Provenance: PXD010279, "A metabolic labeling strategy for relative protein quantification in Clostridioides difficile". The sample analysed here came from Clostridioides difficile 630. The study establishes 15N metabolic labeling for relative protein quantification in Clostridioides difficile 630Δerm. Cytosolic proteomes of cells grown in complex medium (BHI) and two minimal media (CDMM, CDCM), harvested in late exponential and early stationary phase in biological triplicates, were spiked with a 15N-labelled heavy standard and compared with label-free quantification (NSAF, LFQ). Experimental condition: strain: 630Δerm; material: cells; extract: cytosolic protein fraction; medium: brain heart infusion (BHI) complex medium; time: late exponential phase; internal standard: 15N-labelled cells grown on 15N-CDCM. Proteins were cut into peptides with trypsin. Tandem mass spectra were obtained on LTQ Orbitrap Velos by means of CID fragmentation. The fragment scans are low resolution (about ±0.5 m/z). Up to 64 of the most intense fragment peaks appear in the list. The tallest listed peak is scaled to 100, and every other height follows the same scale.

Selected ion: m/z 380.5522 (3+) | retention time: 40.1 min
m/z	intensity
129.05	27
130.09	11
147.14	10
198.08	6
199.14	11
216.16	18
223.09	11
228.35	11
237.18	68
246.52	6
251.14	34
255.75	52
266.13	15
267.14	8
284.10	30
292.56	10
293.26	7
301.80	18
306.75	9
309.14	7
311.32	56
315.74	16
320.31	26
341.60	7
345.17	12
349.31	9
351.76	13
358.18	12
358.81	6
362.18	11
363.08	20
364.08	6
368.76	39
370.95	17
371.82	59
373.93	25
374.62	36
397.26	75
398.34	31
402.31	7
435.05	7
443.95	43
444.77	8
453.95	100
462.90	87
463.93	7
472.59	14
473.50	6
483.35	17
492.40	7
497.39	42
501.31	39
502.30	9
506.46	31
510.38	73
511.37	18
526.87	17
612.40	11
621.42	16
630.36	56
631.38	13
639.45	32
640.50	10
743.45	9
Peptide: SKEGVEILHK
Est. probability: 99%
Molecular formula: C50H86N14O16
Error: +0.1 ppm
Matched intensity: 51%
Bonds covered: 9 of 9
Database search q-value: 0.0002
Protein match: (R)-2-hydroxy-4-methylpentanoate CoA-transferase (hadA, Q5U921)
Organism: Clostridioides difficile
Neutral mass: 1138.635 Da
Peak annotations: 147.14 -> y1, 198.08 -> b2-18, 199.14 -> b2-17 or y3^2, 216.16 -> b2, 251.14 -> b5^2, 255.75 -> y4^2, 266.13 -> y7^3 or y2-18, 284.10 -> y2, 306.75 -> b6-18^2, 315.74 -> b6^2, 320.31 -> y5^2, 345.17 -> b3, 374.62 -> p-18^3, 397.26 -> y3, 402.31 -> b4, 462.90 -> y8^2, 492.40 -> y4-18, 497.39 -> b9^2, 501.31 -> b5, 502.30 -> b5 iso1, 510.38 -> y4, 511.37 -> y4 iso1, 526.87 -> y9^2, 621.42 -> y5-18, 630.36 -> b6, 631.38 -> b6 iso1, 639.45 -> y5, 640.50 -> y5 iso1, 743.45 -> b7